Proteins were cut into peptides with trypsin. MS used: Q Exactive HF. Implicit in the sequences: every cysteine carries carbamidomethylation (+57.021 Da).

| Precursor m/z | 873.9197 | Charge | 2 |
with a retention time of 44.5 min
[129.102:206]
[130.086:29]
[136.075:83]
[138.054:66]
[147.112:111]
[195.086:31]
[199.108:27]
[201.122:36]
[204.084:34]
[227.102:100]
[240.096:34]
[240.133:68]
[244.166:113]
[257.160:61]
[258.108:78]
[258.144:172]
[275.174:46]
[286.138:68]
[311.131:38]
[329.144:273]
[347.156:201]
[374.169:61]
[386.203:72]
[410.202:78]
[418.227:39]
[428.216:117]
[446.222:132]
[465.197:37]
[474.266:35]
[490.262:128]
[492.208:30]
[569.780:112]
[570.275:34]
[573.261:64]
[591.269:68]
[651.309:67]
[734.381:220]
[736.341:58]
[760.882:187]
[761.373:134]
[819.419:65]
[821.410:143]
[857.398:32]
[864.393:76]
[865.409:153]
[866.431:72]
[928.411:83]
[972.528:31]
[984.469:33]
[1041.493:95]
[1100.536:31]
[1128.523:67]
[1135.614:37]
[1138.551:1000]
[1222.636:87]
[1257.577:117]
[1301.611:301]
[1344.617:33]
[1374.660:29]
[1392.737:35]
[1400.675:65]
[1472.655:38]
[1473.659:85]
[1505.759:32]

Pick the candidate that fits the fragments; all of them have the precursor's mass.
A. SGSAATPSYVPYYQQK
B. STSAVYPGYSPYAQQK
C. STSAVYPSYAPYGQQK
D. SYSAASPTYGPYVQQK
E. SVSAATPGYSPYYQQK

Best fit: B

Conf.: 0.99
Peak annotations: 147.11 = y1, 275.17 = y2, 474.27 = y4, 734.38 = y6, 821.41 = y7, 984.47 = y8, 1041.49 = y9, 1138.55 = y10, 569.78 = y10++, 1301.61 = y11, 651.31 = y11++, 1400.68 = y12, 347.16 = b4, 446.22 = b5, 1344.62 = b13, 1472.66 = b14, 129.10 = y1-H2O, 130.09 = y1-NH3, 257.16 = y2-H2O, 258.14 = y2-NH3, 386.20 = y3-NH3, 258.11 = b3-H2O, 329.14 = b4-H2O, 428.22 = b5-H2O, 591.27 = b6-H2O, 418.23 = a5, 865.41 = prec-NH3++, 136.08 = Imm-Y